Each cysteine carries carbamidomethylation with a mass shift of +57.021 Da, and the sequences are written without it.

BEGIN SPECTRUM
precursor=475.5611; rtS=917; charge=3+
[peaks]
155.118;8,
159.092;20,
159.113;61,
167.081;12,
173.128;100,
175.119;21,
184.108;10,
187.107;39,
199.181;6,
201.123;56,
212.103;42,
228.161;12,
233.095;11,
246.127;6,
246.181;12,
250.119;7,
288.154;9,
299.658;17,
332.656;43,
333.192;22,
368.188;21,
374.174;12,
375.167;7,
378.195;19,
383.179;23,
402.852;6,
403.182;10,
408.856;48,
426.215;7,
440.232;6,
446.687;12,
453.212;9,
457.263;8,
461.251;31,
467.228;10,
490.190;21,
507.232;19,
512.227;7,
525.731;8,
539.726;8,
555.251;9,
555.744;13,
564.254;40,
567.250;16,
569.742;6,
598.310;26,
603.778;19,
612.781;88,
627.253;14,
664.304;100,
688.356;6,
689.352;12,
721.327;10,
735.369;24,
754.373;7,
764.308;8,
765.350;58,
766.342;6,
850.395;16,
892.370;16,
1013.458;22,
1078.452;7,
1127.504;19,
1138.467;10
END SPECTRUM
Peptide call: VTPNYDHHGAWK
Certainty: 0.99
PTMs: none
Calculated monoisotopic mass: 1423.6633 Da
Order taken from the database: V1-T2, G9-A10, W11-K12
Identified fragments: imm(W) at 159.092, a2 at 173.128, int. PN-CO at 184.108, b2 at 201.123, int. PN at 212.103, y5(2+) at 299.658, y2 at 333.192, y6(2+) at 368.188, int. PNY at 375.167, int. HHGA at 403.182, y10(3+) at 408.856, y4 at 461.251, int. PNYD at 490.190, y8(2+) at 507.232, y9-H2O(2+) at 555.251, y9-NH3(2+) at 555.744, y9(2+) at 564.254, y5 at 598.310, y10-H2O(2+) at 603.778, y10(2+) at 612.781, int. PNYDH at 627.253, y6 at 735.369, int. PNYDHH at 764.308, y7 at 850.395, y8 at 1013.458, y9 at 1127.504

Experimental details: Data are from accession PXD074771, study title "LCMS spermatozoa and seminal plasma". Species sampled: Equus caballus. Conditions of this sample: material: seminal plasma. The protein sample was treated with trypsin for digestion. Mass spectrometer Q Exactive HF, fragmentation HCD.